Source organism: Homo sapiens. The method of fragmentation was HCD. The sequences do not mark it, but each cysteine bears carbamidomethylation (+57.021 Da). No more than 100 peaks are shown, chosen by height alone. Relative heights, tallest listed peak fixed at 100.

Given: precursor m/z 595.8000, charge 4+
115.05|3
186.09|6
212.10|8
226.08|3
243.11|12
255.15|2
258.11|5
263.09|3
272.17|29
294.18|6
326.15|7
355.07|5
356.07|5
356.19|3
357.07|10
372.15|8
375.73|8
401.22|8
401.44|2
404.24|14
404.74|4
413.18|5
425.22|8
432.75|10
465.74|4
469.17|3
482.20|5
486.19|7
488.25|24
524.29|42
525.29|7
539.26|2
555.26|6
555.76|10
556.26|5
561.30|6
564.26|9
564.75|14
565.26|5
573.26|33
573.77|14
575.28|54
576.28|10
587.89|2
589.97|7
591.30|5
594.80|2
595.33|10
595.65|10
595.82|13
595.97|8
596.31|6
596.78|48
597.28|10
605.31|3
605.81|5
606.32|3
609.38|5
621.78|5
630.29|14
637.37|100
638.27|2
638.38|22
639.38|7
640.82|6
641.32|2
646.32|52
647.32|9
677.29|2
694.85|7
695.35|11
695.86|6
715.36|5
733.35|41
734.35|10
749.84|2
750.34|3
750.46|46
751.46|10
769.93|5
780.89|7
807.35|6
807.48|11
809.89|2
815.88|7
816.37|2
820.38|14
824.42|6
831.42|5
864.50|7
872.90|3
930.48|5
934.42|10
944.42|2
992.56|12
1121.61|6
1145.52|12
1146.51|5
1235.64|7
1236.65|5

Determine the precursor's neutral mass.
It is 2379.171 Da, since (m/z − 1.00728) × 4 gives that value.

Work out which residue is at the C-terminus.
Arginine, symbol R.

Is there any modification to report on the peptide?
No.

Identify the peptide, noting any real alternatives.
PPVMVIIGGQENPNNSSASSEPR - highly likely, 90%

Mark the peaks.
272.17 -> y2, 401.22 -> y3, 488.25 -> y4, 575.28 -> y5, 646.32 -> y6, 733.35 -> y7, 820.38 -> y8, 934.42 -> y9, 1145.52 -> y11, 573.26 -> y11++, 630.29 -> y12++, 294.18 -> b3, 425.22 -> b4, 524.29 -> b5, 637.37 -> b6, 750.46 -> b7, 807.48 -> b8, 864.50 -> b9, 992.56 -> b10, 1121.61 -> b11, 1235.64 -> b12, 255.15 -> y2-NH3, 564.26 -> y11-H2O++, 564.75 -> y11-NH3++, 621.78 -> y12-NH3++, 749.84 -> y14-H2O++, 807.35 -> y16-NH3++, 609.38 -> a6, 115.05 -> int(GG), 186.09 -> int(GQ), 212.10 -> int(NP), 243.11 -> int(GGQ), 258.11 -> int(QE), 326.15 -> int(NPN), 356.19 -> int(IGGQ), 372.15 -> int(QEN), 413.18 -> int(PNNS), 525.29 -> b5 isotope, 565.26 -> y11-NH3++ isotope, 573.77 -> y11++ isotope, 576.28 -> y5 isotope, 638.38 -> b6 isotope, 639.38 -> b6 2nd isotope, 647.32 -> y6 isotope, 734.35 -> y7 isotope, 750.34 -> y14-H2O++ isotope, 751.46 -> b7 isotope, 1146.51 -> y11 isotope, 1236.65 -> b12 isotope